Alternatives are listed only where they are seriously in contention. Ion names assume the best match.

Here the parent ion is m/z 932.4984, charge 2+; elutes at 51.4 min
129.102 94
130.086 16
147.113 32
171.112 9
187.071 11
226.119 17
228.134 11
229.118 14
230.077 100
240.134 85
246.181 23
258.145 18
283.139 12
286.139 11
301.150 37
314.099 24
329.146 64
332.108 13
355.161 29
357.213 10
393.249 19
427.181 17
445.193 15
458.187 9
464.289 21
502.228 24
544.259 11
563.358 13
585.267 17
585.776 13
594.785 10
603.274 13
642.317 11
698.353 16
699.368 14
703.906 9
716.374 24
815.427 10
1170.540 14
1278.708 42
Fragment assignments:
y1 147.113
y2 246.181
y3 393.249
y4 464.289
y5 563.358
y11 1278.708
y12 2+ 703.906
b2 230.077
b3 329.146
b4 458.187
b9 2+ 544.259
b10 2+ 594.785
y1-H2O 129.102
y1-NH3 130.086
b10-H2O 1170.540
b10-H2O 2+ 585.776
b11-H2O 2+ 642.317
a3 301.150
int(AV) 171.112
int(PQ) 226.119
int(VE) 229.118
int(EK-H2O) 240.134
int(EK) 258.145
int(PQE) 355.161
int(VEK) 357.213
int(PQEF) 502.228
int(PQEFT) 603.274
Rank 1: (carb)-DAVEKPQEFTIVAFVK
Est. probability: 0.99
Modified residues: carbamylation on the N-terminus | Theoretical neutral mass: 1862.9778 Da | Intensity explained: 79% | Bond coverage: 11 of 15 | Precursor neutral mass: 1862.982 Da | Order not shown by the fragments: D1-A2, P6-F9

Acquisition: The sample was sourced from Homo sapiens. Recorded for this sample: material: lung tissue; clinical group: adjacent non-tumor lung; method: label-free LC-MS/MS, Q Exactive, basic reversed-phase fractionation; fraction: bRPLC fraction 12. The protease here was trypsin. Fragment ions were generated by HCD.